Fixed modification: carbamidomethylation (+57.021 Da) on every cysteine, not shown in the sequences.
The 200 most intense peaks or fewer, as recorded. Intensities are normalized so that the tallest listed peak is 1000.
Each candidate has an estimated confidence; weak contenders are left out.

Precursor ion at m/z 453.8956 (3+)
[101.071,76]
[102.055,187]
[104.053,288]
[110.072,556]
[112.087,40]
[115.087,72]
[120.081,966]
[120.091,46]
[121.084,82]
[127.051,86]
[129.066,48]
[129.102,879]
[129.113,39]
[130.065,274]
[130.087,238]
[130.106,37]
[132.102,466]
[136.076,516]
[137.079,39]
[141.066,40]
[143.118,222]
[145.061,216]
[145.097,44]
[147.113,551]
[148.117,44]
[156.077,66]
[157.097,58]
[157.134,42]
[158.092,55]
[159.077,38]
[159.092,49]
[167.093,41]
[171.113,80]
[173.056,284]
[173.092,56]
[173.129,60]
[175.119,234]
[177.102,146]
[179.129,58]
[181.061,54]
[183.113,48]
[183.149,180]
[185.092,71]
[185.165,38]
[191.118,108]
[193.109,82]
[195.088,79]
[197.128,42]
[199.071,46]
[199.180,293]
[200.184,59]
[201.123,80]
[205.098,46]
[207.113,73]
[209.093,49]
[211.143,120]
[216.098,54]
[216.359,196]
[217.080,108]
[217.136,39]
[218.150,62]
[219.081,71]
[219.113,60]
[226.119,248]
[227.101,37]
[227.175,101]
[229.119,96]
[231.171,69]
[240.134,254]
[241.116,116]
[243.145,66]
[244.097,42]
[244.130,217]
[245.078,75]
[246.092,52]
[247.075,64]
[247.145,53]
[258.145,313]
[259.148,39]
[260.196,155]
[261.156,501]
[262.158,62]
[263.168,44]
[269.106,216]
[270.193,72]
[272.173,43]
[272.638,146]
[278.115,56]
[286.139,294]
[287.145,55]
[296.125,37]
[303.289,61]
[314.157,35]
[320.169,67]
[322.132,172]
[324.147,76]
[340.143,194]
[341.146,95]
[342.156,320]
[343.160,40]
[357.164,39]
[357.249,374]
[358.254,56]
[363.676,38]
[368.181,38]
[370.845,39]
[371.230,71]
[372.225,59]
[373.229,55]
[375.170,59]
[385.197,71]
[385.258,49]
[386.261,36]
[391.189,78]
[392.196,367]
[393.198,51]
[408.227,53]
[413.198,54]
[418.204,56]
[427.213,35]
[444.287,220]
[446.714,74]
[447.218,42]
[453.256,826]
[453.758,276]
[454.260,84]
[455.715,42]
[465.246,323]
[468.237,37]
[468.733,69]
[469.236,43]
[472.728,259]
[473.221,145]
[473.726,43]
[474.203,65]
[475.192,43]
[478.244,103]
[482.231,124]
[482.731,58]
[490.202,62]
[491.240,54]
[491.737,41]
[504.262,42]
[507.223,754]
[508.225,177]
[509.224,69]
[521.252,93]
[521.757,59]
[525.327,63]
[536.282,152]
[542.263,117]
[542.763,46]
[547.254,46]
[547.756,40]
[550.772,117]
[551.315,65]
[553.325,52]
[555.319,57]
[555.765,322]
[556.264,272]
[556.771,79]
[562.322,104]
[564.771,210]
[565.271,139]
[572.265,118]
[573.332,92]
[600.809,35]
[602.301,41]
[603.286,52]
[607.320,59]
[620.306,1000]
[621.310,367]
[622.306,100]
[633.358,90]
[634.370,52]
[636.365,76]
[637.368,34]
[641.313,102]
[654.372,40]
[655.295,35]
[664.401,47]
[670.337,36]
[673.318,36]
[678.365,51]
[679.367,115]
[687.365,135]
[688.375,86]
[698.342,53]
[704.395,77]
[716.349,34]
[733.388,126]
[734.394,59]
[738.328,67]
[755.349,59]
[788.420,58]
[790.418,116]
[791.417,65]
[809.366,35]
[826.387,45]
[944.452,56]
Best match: GFHMVTNESPLK, very strong
PTMs: none
Precursor error: -0.2 ppm
Cleavages seen: 9 of 11
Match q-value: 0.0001
Stretches of unproven order: G1-F2, M4-V5
Peaks accounted for:
102.055 E immonium
104.053 M immonium
110.072 H immonium
120.081 F immonium
121.084 F immonium iso1
129.102 y1-H2O
130.087 y1-NH3
147.113 y1
148.117 y1 iso1
177.102 a2
179.129 y3++
205.098 b2
260.196 y2
314.157 a3
324.147 b3-H2O
342.156 b3
343.160 b3 iso1
357.249 y3
358.254 y3 iso1
444.287 y4
555.319 y5-H2O
572.265 b5
573.332 y5
655.295 b6-H2O
670.337 y6-NH3
673.318 b6
687.365 y6
788.420 y7
Likely also present: KWYYNAAGFNK, charge 3, m/z 454.56; its peaks: y2 261.156, y3 408.227, y4 465.246, b3 478.244, y5 536.282, y6 607.320, b5 755.349, b6 826.387

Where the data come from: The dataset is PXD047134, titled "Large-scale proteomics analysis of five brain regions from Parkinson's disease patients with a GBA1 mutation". Organism: Homo sapiens. The sample: material: brain tissue; clinical group: idiopathic Parkinson's disease. Protease: trypsin. Run on Q Exactive HF, fragmented with HCD.